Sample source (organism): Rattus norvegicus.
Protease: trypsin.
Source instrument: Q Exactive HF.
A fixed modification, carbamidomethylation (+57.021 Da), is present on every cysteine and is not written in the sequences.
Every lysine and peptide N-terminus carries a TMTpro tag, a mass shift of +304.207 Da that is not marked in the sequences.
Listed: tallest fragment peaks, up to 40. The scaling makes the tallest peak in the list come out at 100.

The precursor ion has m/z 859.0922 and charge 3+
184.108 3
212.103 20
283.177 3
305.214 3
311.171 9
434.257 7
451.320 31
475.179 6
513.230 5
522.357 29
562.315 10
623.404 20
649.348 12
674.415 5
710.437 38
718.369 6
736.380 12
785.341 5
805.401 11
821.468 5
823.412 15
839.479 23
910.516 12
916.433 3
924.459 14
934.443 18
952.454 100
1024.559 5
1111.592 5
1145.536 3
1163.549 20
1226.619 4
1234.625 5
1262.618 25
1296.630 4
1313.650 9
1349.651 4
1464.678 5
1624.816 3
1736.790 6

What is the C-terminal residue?
K (lysine).

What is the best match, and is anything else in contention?
1) EGASSSEPNVSDSNAESTAK - firm, 99%

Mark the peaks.
| m/z | ion |
|---|---|
| 451.320 | y_1 +K |
| 522.357 | y_2 +A |
| 623.404 | y_3 +T |
| 710.437 | y_4 +S |
| 839.479 | y_5 +E |
| 910.516 | y_6 +A |
| 1024.559 | y_7 +N |
| 1111.592 | y_8 +S |
| 1226.619 | y_9 +D |
| 1313.650 | y_10 +S |
| 434.257 | b_1 +E |
| 562.315 | b_3 +GA |
| 649.348 | b_4 +S |
| 736.380 | b_5 +S |
| 823.412 | b_6 +S |
| 952.454 | b_7 +E |
| 1163.549 | b_9 +PN |
| 1262.618 | b_10 +V |
| 1349.651 | b_11 +S |
| 1464.678 | b_12 +D |
| 1736.790 | b_15 +SNA |
| 821.468 | y_5-H2O |
| 1296.630 | y_10-NH3 |
| 718.369 | b_5-H2O |
| 805.401 | b_6-H2O |
| 934.443 | b_7-H2O |
| 1145.536 | b_9-H2O |
| 924.459 | a_7 |
| 1234.625 | a_10 |
| 184.108 | PN-CO internal |
| 212.103 | PN internal |
| 311.171 | PNV internal |
| 513.230 | PNVSD internal |
| 305.214 | tag ion |

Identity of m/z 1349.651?
The peak at m/z 1349.651 is assigned to b_11, which represents the first 11 residues (EGASSSEPNVS), charge 1+.